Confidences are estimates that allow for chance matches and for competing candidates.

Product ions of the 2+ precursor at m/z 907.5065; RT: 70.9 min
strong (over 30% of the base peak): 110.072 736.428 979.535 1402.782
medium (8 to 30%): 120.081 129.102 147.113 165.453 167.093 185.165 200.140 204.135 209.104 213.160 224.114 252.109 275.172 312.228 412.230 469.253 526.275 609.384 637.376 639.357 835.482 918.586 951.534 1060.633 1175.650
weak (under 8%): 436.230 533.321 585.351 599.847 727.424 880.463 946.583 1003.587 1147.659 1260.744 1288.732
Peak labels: 147.11 y1, 204.14 y2, 275.17 y3, 412.23 y4, 469.25 y5, 526.28 y6, 639.36 y7, 835.48 y9, 1147.66 y12, 736.43 y15++, 880.46 b8, 979.54 b9, 1175.65 b11, 1288.73 b12, 1402.78 b14, 129.10 y1-H2O, 200.14 a2, 951.53 a9, 1260.74 a12, 185.17 int VI-CO, 209.10 int HA, 213.16 int VI, 252.11 int GGH, 637.38 int PARVNV, 110.07 immonium H
Proposed peptide: (+57.02)-GLDPARVNVPVIGGHAGK - 60%; or GLD(+57.02)PARVNVPVIGGHAGK - 5%; or other - 35%

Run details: Organism of origin: Mus musculus. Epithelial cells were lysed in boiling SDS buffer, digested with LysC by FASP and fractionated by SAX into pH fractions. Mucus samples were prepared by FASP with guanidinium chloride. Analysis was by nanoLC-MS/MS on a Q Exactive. Sample details: fraction: SAX fraction pH 11. These are HCD spectra.